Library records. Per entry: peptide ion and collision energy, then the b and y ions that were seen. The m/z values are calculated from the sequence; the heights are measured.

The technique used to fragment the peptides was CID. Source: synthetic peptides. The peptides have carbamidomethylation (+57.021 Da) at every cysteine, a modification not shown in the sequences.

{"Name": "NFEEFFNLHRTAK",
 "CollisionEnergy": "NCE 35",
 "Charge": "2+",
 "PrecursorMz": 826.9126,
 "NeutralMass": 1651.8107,
 "MZ": [262.119, 319.198, 363.224, 391.161, 420.246, 475.299, 520.204, 567.314, 589.767, 612.358, 631.836, 667.272, 667.817, 696.357, 718.341, 725.442, 753.860, 814.341, 839.485, 928.384, 986.553, 1041.468, 1133.621, 1178.526, 1262.664, 1334.628, 1391.707, 1435.675, 1506.712],
 "rel": [7, 15, 2, 17, 5, 41, 25, 14, 1, 65, 23, 51, 51, 77, 47, 40, 100, 16, 36, 8, 43, 23, 38, 43, 22, 21, 27, 7, 11],
 "assignment": ["b2", "y3", "y6^2", "b3", "y7^2", "y4", "b4", "y9^2", "b9^2", "y5", "y10^2", "b5", "b10^2", "y11^2", "b11^2", "y6", "b12^2", "b6", "y7", "b7", "y8", "b8", "y9", "b9", "y10", "b10", "y11", "b11", "b12"]}

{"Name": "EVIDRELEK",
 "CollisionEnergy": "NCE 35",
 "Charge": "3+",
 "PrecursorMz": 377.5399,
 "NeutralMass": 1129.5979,
 "MZ": [138.581, 147.113, 195.123, 229.118, 259.645, 276.155, 307.169, 337.695, 342.202, 389.239, 395.209, 428.232, 451.751, 457.229, 492.753, 501.285, 518.282, 613.330, 855.457],
 "rel": [1, 1, 1, 1, 1, 3, 1, 15, 1, 7, 100, 1, 26, 1, 1, 1, 2, 1, 1],
 "assignment": ["y2^2", "y1", "y3^2", "b2", "y4^2", "y2", "b5^2", "y5^2", "b3", "y3", "y6^2", "b7^2", "y7^2", "b4", "b8^2", "y8^2", "y4", "b5", "b7"]}

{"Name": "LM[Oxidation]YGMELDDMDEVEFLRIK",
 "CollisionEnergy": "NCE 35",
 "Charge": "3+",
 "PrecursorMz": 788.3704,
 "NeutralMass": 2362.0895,
 "MZ": [260.197, 261.127, 265.195, 338.729, 403.250, 416.298, 424.190, 452.784, 481.212, 517.306, 529.382, 574.819, 612.252, 640.339, 676.450, 697.853, 741.295, 805.493, 811.908, 854.379, 1033.604, 1052.457, 1084.433, 1108.999, 1148.631, 1279.672, 1330.500, 1394.698, 1558.611, 1622.809, 1687.654],
 "rel": [1, 3, 1, 1, 1, 1, 2, 1, 1, 1, 1, 1, 2, 2, 3, 3, 3, 1, 7, 2, 2, 100, 1, 1, 1, 1, 1, 1, 1, 1, 1],
 "assignment": ["y2", "b2", "y4^2", "y5^2", "y6^2", "y3", "b3", "y7^2", "b4", "y8^2", "y4", "y9^2", "b5", "y10^2", "y5", "y11^2", "b6", "y6", "y13^2", "b7", "y8", "b17^2", "b9", "b18^2", "y9", "y10", "b11", "y11", "b13", "y13", "b14"]}

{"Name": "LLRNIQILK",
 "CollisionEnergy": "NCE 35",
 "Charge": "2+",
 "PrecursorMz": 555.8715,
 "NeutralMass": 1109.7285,
 "MZ": [227.175, 249.163, 251.173, 260.197, 305.705, 369.735, 373.281, 383.277, 426.277, 442.787, 482.819, 497.319, 499.329, 501.340, 610.404, 614.424, 728.466, 738.462, 851.546, 884.568, 964.630, 997.652],
 "rel": [4, 1, 1, 31, 2, 44, 12, 6, 23, 5, 9, 10, 5, 7, 10, 3, 7, 64, 100, 3, 81, 1],
 "assignment": ["b2", "b4^2", "y4^2", "y2", "b5^2", "b6^2", "y3", "b3", "b7^2", "y7^2", "b8^2", "b4", "y8^2", "y4", "b5", "y5", "y6", "b6", "b7", "y7", "b8", "y8"]}

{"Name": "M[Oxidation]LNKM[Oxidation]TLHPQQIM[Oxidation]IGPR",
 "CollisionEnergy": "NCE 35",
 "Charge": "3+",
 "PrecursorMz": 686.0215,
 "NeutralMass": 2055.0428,
 "MZ": [252.136, 261.127, 272.172, 295.160, 329.193, 375.170, 376.177, 442.277, 479.761, 501.249, 503.265, 528.287, 549.775, 589.313, 596.816, 613.805, 650.300, 653.358, 702.397, 703.882, 734.376, 751.348, 777.400, 807.894, 830.455, 841.447, 864.432, 864.436, 892.946, 898.469, 941.473, 958.514, 1001.491, 1055.567, 1192.625, 1226.602, 1305.710, 1354.661, 1553.793],
 "rel": [1, 4, 3, 1, 5, 5, 4, 8, 4, 11, 2, 100, 5, 8, 13, 11, 25, 52, 10, 6, 3, 4, 25, 3, 17, 18, 16, 16, 4, 21, 4, 8, 32, 29, 2, 1, 1, 1, 1],
 "assignment": ["b4^2", "b2", "y2", "y5^2", "y3", "b3", "b6^2", "y4", "y8^2", "b8^2", "b4", "y9^2", "b9^2", "y5", "y10^2", "b10^2", "b5", "y11^2", "y6", "y12^2", "b12^2", "b6", "y13^2", "b13^2", "y7", "y14^2", "b7", "b14^2", "b15^2", "y15^2", "b16^2", "y8", "b8", "y9", "y10", "b10", "y11", "b11", "y13"]}

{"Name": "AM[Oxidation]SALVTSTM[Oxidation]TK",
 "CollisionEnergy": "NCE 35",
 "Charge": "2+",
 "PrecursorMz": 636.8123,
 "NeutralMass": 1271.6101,
 "MZ": [342.665, 395.196, 448.742, 527.776, 583.276, 589.301, 684.323, 690.349, 777.381, 783.392, 878.429, 896.476, 967.513, 1025.464, 1054.545, 1126.512, 1201.580],
 "rel": [1, 1, 1, 1, 31, 28, 100, 11, 5, 81, 5, 53, 18, 2, 51, 2, 1],
 "assignment": ["y6^2", "y3", "y8^2", "y10^2", "y5", "b6", "y6", "b7", "b8", "y7", "b9", "y8", "y9", "b10", "y10", "b11", "y11"]}